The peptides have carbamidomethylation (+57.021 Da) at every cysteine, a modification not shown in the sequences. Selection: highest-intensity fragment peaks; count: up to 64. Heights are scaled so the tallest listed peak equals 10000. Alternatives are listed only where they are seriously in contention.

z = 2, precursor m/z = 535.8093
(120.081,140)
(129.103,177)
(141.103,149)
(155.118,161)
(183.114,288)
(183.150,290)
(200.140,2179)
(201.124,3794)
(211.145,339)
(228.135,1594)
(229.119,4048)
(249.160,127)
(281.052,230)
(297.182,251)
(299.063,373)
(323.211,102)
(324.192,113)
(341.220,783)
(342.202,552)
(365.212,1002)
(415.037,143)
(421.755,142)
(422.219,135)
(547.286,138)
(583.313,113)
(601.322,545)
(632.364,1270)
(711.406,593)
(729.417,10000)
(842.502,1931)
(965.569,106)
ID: N[Deamidated]IIPPLSSTK (confidence 90%)
Elemental formula: C48H83N11O16; Precursor mass error: +2.0 ppm; Bonds covered: 3 of 9; Source protein: ATP-dependent (S)-NAD(P)H-hydrate dehydratase (NAXD, Q8IW45); Residues: 59-68; Organism: Homo sapiens; Order not shown by the fragments: N1-I2, P5-K10
Explained peaks: 129.103 y1-H2O; 183.150 int. IP-CO; 201.124 a2; 211.145 int. IP; 229.119 b2; 324.192 b3-H2O; 342.202 b3; 365.212 y7²⁺; 421.755 y8²⁺; 583.313 int. PPLSST; 632.364 y6; 711.406 y7-H2O; 729.417 y7; 842.502 y8

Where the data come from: The sample was sourced from Homo sapiens. Proteins were digested with trypsin. Fragmented by HCD.